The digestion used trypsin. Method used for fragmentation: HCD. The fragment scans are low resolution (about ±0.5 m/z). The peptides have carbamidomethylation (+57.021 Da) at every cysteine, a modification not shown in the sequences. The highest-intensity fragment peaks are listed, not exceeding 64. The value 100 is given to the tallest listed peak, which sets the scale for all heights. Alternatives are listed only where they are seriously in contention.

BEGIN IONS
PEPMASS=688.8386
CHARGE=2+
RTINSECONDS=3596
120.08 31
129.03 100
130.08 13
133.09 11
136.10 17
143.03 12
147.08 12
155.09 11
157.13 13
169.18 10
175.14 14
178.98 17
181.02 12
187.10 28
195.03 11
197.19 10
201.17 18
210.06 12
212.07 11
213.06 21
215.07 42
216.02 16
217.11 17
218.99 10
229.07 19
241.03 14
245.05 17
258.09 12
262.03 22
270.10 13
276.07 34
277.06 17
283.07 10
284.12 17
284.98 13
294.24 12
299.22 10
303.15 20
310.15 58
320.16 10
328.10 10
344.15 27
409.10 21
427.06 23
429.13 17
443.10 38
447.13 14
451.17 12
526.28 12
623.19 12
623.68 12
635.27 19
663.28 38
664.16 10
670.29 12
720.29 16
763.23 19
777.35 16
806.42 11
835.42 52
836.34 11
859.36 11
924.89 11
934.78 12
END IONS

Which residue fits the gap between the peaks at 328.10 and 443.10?
Observed 115.00, residue mass 115.03, matched to aspartate (D).

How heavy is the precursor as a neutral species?
1375.663 Da; that is (m/z − 1.00728) times 2.

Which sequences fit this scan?
VDIDVPDVDVHGP (firm)

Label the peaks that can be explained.
y2-18 155.09; a2 187.10; b2-18 197.19; b2 215.07; y3 310.15; b3 328.10; y4 409.10; b4 443.10; y6 623.19; y8 835.42; y8 M+1 836.34

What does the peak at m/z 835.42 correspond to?
That peak, m/z 835.42, is y8: the last 8 residues (PDVDVHGP), charge 1+.

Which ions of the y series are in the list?
y3, y4, y6 and y8.